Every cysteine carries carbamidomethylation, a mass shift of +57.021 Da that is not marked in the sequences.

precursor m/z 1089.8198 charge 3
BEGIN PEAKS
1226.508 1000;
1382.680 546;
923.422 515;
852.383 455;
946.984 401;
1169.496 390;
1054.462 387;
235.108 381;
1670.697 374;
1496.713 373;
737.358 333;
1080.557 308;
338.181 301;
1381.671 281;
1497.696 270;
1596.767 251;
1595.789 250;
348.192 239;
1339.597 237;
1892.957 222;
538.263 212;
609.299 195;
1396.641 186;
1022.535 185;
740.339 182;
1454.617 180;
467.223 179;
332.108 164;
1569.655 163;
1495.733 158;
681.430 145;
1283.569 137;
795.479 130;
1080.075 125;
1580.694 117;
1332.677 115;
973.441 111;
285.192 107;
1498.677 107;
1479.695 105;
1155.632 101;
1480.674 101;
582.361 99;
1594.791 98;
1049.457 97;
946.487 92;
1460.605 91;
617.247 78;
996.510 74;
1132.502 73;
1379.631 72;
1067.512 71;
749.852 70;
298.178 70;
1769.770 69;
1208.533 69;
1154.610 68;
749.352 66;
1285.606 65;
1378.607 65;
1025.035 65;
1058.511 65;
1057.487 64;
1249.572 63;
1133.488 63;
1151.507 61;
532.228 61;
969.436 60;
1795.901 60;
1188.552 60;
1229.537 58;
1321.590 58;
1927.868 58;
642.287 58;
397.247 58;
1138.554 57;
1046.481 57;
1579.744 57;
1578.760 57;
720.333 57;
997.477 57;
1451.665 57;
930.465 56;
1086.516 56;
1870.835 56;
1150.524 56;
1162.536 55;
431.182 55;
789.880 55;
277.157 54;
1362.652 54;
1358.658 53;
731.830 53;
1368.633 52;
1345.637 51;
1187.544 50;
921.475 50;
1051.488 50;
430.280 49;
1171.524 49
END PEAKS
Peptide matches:
* AYIYNDEKGDDITVTDDLGDMADQAAEYR	0.90
Modifications: none | Chemical formula: C138H207N35O55S | Monoisotopic mass: 3266.4197 Da | Precursor mass error: +5.5 ppm | Bonds covered: 20 of 28 | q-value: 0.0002 | Stretches of unproven order: A1-Y2, Y4-D6, E7-K8, G9-D10, D11-I12, G19-D20, Y28-R29
Peak assignments:
y2 338.181
y3 467.223
y4 538.263
y5 609.299
y6 737.358
y7 852.383
y8 923.422
y9 1054.462
y11 1226.508
y12 1339.597
y13 1454.617
y14 1569.655
y15 1670.697
y16 1769.770
y17 1870.835
y26^2+ 1460.605
b2 235.108
b3 348.192
b6 740.339
b8 997.477
b10 1169.496
b13 1498.677
b13^2+ 749.852
b22^2+ 1208.533
y6-NH3 720.333
y12-H2O 1321.590
b10-H2O 1151.507
b12-H2O 1379.631
b13-H2O 1480.674
b14-H2O 1579.744
b14-NH3 1580.694
YI internal 277.157
TDD internal 332.108

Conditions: Enzyme used for proteolysis: trypsin.